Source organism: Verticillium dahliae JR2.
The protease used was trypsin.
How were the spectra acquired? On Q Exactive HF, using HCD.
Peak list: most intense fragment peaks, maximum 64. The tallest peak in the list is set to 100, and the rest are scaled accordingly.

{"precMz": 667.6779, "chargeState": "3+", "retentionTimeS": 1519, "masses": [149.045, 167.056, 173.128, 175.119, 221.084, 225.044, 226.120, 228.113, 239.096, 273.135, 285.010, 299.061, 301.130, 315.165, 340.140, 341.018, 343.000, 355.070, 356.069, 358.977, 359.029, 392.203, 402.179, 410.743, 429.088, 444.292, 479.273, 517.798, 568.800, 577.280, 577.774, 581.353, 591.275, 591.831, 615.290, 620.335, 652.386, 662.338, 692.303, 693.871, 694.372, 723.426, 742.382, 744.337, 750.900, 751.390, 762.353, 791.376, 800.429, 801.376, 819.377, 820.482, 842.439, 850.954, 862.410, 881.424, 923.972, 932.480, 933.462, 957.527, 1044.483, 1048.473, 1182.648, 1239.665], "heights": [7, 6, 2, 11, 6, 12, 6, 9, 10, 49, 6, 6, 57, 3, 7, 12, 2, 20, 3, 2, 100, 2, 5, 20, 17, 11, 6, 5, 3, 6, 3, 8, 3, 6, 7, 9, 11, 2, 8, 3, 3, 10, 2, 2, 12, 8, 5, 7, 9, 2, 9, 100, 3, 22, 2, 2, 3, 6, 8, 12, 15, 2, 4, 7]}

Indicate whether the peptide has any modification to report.
Modifications to report: none.

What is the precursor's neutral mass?
The value is 2000.012 Da, the product of (m/z − 1.00728) and 3.

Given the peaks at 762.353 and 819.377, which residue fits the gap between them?
Taking the difference yields 57.024, in agreement with glycine (G), residue mass 57.021.

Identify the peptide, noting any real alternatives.
HYTVNFGPQHPAAHGVLR [99%]

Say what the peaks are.
y8: 820.482
b2: 301.130
a2: 273.135
y16²⁺: 850.954
y8²⁺: 410.743
b9: 1044.483
y14²⁺: 750.900
y9: 957.527
y6: 652.386
y1: 175.119
y4: 444.292
y7: 723.426
b7: 819.377
y12²⁺: 620.335
y15²⁺: 800.429
y5: 581.353
y12: 1239.665
b5: 615.290
y17²⁺: 932.480
internal PQ: 226.120
y9²⁺: 479.273
y11²⁺: 591.831
b3: 402.179
b6: 762.353
y11: 1182.648
b10²⁺: 591.275
y17-NH3²⁺: 923.972
y13²⁺ iso1: 694.372
y13²⁺: 693.871
y16-NH3²⁺: 842.439
internal TVN: 315.165
y14-NH3²⁺: 742.382
b7-H2O: 801.376
b6-H2O: 744.337

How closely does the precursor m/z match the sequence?
The expected m/z is 667.6782, making the error -0.5 ppm.